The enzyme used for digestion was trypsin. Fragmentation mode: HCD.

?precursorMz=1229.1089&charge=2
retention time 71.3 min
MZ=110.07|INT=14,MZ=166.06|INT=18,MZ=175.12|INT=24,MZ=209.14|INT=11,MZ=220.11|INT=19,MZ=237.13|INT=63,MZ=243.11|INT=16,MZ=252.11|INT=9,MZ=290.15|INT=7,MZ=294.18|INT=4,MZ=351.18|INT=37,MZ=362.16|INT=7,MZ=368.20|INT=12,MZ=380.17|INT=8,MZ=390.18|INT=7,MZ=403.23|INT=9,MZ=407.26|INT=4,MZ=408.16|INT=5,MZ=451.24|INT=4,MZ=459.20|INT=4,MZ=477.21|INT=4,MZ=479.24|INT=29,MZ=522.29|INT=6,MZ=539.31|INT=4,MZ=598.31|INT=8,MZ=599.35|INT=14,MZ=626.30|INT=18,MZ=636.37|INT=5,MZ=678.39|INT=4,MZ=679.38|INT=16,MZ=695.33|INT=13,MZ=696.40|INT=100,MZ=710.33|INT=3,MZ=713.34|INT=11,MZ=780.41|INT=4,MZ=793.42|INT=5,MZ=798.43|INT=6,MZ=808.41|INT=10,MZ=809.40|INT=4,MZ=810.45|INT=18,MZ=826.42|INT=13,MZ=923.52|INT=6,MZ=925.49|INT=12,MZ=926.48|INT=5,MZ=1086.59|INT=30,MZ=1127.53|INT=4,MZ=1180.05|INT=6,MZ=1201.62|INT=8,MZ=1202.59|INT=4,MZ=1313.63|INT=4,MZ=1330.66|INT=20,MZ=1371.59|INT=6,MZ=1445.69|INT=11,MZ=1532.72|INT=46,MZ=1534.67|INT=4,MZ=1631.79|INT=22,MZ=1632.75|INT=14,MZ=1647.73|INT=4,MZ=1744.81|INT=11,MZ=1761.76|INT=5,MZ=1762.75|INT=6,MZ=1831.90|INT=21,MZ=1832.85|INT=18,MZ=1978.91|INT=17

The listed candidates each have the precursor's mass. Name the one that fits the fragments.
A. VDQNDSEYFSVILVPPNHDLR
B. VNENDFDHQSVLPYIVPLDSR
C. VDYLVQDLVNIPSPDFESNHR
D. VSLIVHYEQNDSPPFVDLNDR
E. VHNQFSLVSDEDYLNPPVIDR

Choice E, VHNQFSLVSDEDYLNPPVIDR. b and y ions matched: 2 for A, 2 for B, 1 for C, 2 for D and 21 for E.

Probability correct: 99%
Fragment assignments:
110.07	Imm-H
175.12	y1+
209.14	a2+
237.13	b2+
243.11	int(NQ)
252.11	int(HN)
290.15	y2+
294.18	int(PPV)
351.18	b3+
380.17	int(HNQ)
390.18	int(NQF)
403.23	y3+
407.26	int(PPVI)
451.24	a4+
477.21	int(NQFS)
479.24	b4+
522.29	int(PPVID)
598.31	a5+
599.35	y5+
626.30	b5+
678.39	y6-H2O+
679.38	y6-NH3+
695.33	b6-H2O+
696.40	y6+
713.34	b6+
793.42	y7-NH3+
808.41	b7-H2O+
810.45	y7+
826.42	b7+
925.49	b8+
1086.59	y9+
1201.62	y10+
1313.63	y11-NH3+
1330.66	y11+
1445.69	y12+
1532.72	y13+
1534.67	b13+
1631.79	y14+
1831.90	y16+